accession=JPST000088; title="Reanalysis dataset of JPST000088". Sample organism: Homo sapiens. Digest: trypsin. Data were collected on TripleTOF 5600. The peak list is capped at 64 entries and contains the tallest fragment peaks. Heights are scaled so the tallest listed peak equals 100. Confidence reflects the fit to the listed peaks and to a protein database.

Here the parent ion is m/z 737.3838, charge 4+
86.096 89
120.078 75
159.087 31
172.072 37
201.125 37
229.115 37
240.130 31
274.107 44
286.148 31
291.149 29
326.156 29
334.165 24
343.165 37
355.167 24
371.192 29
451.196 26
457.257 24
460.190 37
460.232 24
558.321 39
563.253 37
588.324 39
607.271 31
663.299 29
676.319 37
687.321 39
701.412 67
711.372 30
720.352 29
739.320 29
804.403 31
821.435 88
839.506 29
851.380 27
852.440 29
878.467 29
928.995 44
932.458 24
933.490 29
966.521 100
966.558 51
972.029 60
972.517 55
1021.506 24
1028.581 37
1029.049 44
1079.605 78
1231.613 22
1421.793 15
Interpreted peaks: y5 (588.32) | y6 +L (701.41) | y8 +QH (966.52) | y9 +I (1079.61) | y12(2+) +DNI (711.37) | y14(2+) +GY (821.44) | b2 +GN (172.07) | b6 (663.30) | y4-NH3 (457.26) | y5-NH3(2+) (286.15) | a3 (291.15) | int DNI (343.17) | imm(L/I) (86.10) | imm(F) (120.08)
Peptide call: GNFWSADILSTIGYDNIIQHLNNGRK (prob. 0.90)
Molecular formula: C131H200N38O40
Calculated monoisotopic mass: 2945.4784 Da
Error: +9.4 ppm
Explained intensity: 39%
Backbone bonds with an ion: 8 of 25
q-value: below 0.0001
Species: Homo sapiens
Order not shown by the fragments: G1-N2, F3-A6, D7-I12, G13-Y14, D15-I17, Q19-H20, N22-K26